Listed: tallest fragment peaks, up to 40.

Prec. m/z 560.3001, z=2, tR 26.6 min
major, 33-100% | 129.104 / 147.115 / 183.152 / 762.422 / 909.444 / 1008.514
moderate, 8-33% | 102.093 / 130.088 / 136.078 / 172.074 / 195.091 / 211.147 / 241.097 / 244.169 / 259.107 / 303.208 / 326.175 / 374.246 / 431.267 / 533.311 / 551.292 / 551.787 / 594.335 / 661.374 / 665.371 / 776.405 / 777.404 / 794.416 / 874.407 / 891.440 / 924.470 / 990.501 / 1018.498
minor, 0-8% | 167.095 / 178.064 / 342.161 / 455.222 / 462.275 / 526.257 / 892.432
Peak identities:
- b_2, 172.074
- b_3-H2O, 241.097
- b_3, 259.107
- y_4, 462.275
- y_5, 533.311
- precursor-H2O^2, 551.292
- precursor-NH3^2, 551.787
- y_6, 661.374
- y_7, 762.422
Leading candidate: GNSVTQATVSR
Match confidence: confident
Modified residues: none
Molecular formula: C44H78N16O18
Calculated monoisotopic mass: 1118.5680 Da
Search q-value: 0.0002
Protein: Arginine repressor (argR, A0A1D2LVQ4)
Species: Brochothrix thermosphacta
Measured neutral mass: 1118.586 Da

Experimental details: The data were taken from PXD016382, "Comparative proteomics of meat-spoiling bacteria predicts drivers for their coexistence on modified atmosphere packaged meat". Sample conditions: material: bacterial cells; medium: meat simulation medium; time: exponential growth phase. Proteolysis was carried out with trypsin. Fragmentation: HCD; instrument: Q Exactive HF-X.